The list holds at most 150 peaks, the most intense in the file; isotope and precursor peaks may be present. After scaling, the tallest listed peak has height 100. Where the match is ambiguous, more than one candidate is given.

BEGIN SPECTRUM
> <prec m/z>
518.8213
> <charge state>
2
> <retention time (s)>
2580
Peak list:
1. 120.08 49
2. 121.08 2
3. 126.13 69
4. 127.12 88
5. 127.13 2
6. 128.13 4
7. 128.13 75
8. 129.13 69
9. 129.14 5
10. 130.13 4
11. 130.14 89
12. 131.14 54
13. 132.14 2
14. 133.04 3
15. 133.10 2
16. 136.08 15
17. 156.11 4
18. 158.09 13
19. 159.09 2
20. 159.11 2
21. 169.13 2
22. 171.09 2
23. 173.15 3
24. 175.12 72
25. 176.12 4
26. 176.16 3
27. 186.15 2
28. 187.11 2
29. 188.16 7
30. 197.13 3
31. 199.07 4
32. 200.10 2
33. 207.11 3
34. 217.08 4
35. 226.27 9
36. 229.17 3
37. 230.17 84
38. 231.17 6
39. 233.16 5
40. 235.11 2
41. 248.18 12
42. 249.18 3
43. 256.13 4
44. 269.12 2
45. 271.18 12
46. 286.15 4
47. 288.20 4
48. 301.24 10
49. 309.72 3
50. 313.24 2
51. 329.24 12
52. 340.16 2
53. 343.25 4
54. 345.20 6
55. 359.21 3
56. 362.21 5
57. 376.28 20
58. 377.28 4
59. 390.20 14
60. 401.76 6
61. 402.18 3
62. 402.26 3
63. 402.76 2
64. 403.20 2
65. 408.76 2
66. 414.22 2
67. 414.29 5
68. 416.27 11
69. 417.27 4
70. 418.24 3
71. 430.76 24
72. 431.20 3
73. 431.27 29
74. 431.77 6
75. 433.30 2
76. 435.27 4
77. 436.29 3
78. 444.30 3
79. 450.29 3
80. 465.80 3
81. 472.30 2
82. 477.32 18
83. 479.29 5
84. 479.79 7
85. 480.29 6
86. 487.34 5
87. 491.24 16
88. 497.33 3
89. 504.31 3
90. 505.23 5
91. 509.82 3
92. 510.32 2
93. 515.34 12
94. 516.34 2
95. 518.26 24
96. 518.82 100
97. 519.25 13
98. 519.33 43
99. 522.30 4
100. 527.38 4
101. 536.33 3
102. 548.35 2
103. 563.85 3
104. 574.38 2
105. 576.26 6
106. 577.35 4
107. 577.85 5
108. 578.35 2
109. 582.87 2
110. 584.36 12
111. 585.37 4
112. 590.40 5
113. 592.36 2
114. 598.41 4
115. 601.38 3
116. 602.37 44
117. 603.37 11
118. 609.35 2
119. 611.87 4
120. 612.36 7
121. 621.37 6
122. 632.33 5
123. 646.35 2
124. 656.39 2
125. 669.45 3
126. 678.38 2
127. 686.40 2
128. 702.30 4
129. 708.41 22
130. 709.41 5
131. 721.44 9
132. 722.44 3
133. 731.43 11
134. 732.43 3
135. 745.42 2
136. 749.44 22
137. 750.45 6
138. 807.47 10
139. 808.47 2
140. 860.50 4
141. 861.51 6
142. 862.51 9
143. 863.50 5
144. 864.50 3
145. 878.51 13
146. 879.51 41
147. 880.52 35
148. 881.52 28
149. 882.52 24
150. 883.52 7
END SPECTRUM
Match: (+229.16)-VSVSFIR (0.99)
Mods: a TMT 6/10/11-plex tag on the N-terminus
Chemical formula: C45[13C]4H82N11[15N]O12
Mass error: +0.1 ppm
Bonds covered: 6 of 6
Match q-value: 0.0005
Protein match: Unconventional myosin-Va (MYO5A, Q9Y4I1)
Position in protein: 1796-1802
Species: Homo sapiens
Precursor neutral mass: 1035.628 Da
Order not shown by the fragments: none
Fragment assignments:
* 175.12 = y1
* 288.20 = y2
* 435.27 = y3
* 522.30 = y4
* 621.37 = y5
* 708.41 = y6
* 329.24 = b1
* 416.27 = b2
* 515.34 = b3
* 602.37 = b4
* 749.44 = b5
* 158.09 = y1-NH3
* 271.18 = y2-NH3
* 418.24 = y3-NH3
* 497.33 = b3-H2O
* 584.36 = b4-H2O
* 731.43 = b5-H2O
* 301.24 = a1
* 574.38 = a4
* 721.44 = a5
* 509.82 = precursor-H2O++
* 518.82 = precursor++
* 120.08 = F immonium
* 230.17 = tag ion
* 126.13 = reporter ion
* 127.12 = reporter ion
* 127.13 = reporter ion
* 128.13 = reporter ion
* 128.13 = reporter ion
* 129.13 = reporter ion
* 129.14 = reporter ion
* 130.13 = reporter ion
* 130.14 = reporter ion
* 131.14 = reporter ion
* 121.08 = F immonium isotope
* 132.14 = reporter ion isotope
* 176.12 = y1 isotope
* 231.17 = tag ion isotope
* 417.27 = b2 isotope
* 510.32 = precursor-H2O++ isotope
* 516.34 = b3 isotope
* 585.37 = b4-H2O isotope
* 603.37 = b4 isotope
* 709.41 = y6 isotope
* 732.43 = b5-H2O isotope
* 750.45 = b5 isotope

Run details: The origin of the sample is Homo sapiens. Sample details: strain: SaOS-2; material: osteosarcoma cells; tmt mix: MST4 overexpression and empty vector control, three replicates each. The protease used was trypsin. MS/MS on Orbitrap Fusion, fragmentation by HCD.